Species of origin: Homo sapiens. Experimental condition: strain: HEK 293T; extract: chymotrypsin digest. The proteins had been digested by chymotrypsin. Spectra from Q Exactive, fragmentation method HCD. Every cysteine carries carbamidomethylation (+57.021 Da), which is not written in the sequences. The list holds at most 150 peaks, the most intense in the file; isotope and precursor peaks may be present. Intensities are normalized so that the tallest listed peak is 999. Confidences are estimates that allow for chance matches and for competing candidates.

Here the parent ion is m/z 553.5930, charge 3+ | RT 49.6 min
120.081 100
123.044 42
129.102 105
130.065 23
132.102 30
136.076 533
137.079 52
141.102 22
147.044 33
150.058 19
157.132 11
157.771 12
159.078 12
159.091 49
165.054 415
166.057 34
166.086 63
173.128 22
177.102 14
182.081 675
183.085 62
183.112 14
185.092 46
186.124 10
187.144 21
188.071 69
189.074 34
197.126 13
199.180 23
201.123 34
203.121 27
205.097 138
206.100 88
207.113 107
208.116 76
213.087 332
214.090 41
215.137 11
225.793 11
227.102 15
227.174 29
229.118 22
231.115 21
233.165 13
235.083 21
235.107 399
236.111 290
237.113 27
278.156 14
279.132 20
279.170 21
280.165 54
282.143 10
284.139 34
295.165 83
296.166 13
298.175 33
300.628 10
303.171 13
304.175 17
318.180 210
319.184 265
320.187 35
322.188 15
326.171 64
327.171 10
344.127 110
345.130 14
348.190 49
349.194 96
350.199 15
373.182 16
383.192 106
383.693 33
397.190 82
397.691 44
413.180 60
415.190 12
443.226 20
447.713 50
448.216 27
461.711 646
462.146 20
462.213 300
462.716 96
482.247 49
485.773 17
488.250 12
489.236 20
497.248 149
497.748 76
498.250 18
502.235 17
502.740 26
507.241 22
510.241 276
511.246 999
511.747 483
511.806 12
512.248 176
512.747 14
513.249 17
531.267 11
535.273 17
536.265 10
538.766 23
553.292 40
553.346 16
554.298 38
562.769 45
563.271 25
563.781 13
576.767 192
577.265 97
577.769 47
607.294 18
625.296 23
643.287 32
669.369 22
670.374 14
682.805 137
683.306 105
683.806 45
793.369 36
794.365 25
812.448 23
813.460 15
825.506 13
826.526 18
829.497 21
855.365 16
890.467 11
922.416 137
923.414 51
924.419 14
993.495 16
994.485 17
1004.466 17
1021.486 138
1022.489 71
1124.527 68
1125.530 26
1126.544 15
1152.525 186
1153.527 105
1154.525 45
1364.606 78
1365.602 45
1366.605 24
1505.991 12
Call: SREHPWEVMPDLY - confident, 99%
Monoisotopic mass: 1657.7559 Da | Precursor error: +0.8 ppm | Observed mass: 1657.757 Da | Termini: one end was not made by the enzyme
Fragment assignments: immonium Y (136.076), immonium Y+i (137.079), immonium W (159.091), y1 (182.081), y1+i (183.085), int(PD-28) (185.092), int(EV-28) (201.123), int(VM-28) (203.121), int(PD) (213.087), int(PD)+i (214.090), int(EV) (229.118), int(VM) (231.115), int(PW) (284.139), y2 (295.165), y2+i (296.166), int(PDL) (326.171), int(PDL)+i (327.171), int(MPD) (344.127), int(MPD)+i (345.130), b3 (373.182), b6^2 (397.190), b6^2+i (397.691), int(PWE) (413.180), b7^2 (461.711), b7^2+i (462.213), b7^2+2i (462.716), a4 (482.247), y4-18 (489.236), b8-18^2 (502.235), y4 (507.241), b4 (510.241), b8^2 (511.246), b8^2+i (511.747), int(PWEV) (512.248), int(PWEV)+i (513.249), b9^2 (576.767), b9^2+i (577.265), b9^2+2i (577.769), b5 (607.294), b10^2 (625.296), int(PWEVM) (643.287), b11^2 (682.805), b11^2+i (683.306), b11^2+2i (683.806), b6 (793.369), b7 (922.416), b7+i (923.414), b7+2i (924.419), a8 (993.495), b8-17 (1004.466), b8 (1021.486), b8+i (1022.489), a9 (1124.527), a9+i (1125.530), a9+2i (1126.544), b9 (1152.525), b9+i (1153.527), b9+2i (1154.525), b11 (1364.606), b11+i (1365.602), b11+2i (1366.605)